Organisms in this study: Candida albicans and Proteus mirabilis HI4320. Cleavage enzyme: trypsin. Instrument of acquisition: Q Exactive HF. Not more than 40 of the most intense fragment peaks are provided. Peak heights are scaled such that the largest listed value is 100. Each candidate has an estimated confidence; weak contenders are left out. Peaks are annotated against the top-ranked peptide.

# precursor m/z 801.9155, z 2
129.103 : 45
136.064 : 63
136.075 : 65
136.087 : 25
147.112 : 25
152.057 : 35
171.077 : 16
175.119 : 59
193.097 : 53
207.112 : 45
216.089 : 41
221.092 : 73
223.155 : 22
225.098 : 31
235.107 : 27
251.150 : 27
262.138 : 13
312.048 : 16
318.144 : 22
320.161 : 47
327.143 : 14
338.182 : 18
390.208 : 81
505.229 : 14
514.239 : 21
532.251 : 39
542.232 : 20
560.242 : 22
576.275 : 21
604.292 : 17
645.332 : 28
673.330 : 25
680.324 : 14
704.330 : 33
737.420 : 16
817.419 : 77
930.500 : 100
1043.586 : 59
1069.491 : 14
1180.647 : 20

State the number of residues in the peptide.
The peptide has 14 residues.

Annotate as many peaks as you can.
y1 = 175.119, y3 = 390.208, y4 = 505.229, y5 = 576.275, y6 = 704.330, y7 = 817.419, y8 = 930.500, y9 = 1043.586, y10 = 1180.647, b2 = 235.107, b5 = 560.242, b6 = 673.330, b3-H2O = 318.144, b5-H2O = 542.232, a2 = 207.112, a5 = 532.251, a6 = 645.332, internal-HL-CO = 223.155, internal-SH = 225.098, internal-HL = 251.150, internal-SHL = 338.182, imm(Y) = 136.075

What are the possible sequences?
AYTSHLILQADTNR
Confidence: firm
Could also be: -